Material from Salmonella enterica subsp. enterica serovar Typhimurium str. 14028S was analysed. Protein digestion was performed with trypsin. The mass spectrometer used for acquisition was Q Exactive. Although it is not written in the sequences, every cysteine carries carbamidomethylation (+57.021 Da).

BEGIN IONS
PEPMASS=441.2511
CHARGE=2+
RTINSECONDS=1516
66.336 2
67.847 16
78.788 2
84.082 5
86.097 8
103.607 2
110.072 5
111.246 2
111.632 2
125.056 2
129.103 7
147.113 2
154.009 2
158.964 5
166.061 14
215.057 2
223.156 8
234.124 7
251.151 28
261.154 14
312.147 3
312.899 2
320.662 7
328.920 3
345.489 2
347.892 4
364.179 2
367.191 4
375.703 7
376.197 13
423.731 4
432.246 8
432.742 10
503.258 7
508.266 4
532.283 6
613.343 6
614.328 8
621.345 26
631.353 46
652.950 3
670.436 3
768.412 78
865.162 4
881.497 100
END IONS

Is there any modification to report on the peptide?
No, nothing to report.

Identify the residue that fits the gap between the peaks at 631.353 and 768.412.
Taking the difference yields 137.059, in agreement with histidine (H), residue mass 137.059.

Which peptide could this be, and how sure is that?
LHVRDNK (prob. 0.99)

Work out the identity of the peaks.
{"84.082": "imm(K-NH3)", "86.097": "imm(L/I)", "110.072": "imm(H)", "129.103": "y1-H2O", "147.113": "y1", "223.156": "a2", "251.151": "b2", "261.154": "y2", "375.703": "y6-H2O^2", "376.197": "y6-NH3^2", "432.246": "precursor-H2O^2", "432.742": "precursor-NH3^2", "532.283": "y4", "613.343": "y5-H2O", "614.328": "y5-NH3", "621.345": "b5", "631.353": "y5", "768.412": "y6", "881.497": "precursor"}

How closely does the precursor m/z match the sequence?
By calculation the m/z is 441.2512, which means an error of -0.3 ppm.

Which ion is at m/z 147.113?
m/z 147.113 = y1; the last residue (K), charge 1+.